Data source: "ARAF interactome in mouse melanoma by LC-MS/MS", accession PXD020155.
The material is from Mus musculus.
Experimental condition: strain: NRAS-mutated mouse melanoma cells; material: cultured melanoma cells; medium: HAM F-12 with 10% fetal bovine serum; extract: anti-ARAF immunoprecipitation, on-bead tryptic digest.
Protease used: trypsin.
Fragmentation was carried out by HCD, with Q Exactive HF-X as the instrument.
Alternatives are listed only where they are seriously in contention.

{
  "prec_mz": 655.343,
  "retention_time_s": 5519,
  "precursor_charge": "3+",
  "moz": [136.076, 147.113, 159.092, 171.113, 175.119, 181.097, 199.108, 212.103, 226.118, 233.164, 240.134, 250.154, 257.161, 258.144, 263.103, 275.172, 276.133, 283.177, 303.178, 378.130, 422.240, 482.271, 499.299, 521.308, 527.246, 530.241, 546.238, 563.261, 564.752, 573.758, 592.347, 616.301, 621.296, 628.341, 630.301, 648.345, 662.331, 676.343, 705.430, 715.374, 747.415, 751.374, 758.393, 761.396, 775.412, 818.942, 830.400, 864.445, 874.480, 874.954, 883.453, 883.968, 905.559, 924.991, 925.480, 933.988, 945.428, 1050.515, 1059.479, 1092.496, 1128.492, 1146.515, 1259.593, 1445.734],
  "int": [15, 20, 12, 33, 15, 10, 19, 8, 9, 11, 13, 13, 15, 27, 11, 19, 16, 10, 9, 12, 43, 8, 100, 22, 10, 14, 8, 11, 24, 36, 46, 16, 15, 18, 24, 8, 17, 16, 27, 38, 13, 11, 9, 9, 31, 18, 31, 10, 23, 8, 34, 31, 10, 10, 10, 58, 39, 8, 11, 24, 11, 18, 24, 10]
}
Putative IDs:
- PTETERCIESLIAVFQK, 99%
Modified residues: none; Share of listed intensity explained: 45%; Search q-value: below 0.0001; From protein: Protein S100-A11 (S100a11, P50543); Observed mass: 1963.007 Da; Stretches of unproven order: T4-E9
What each peak is: {"147.113": "y1", "171.113": "a2", "181.097": "b2-18", "199.108": "b2", "257.161": "y2-18", "258.144": "y2-17", "275.172": "y2", "276.133": "internal-FQ", "422.240": "y3", "521.308": "y4", "530.241": "b9(2+)", "564.752": "b10-18(2+)", "573.758": "b10(2+)", "592.347": "y5", "621.296": "b11-18(2+)", "630.301": "b11(2+)", "705.430": "y6", "818.942": "y14(2+)", "874.954": "y15-17(2+)", "925.480": "y16-17(2+)", "933.988": "y16(2+)", "1059.479": "b9", "1128.492": "b10-18", "1146.515": "b10", "1259.593": "b11"}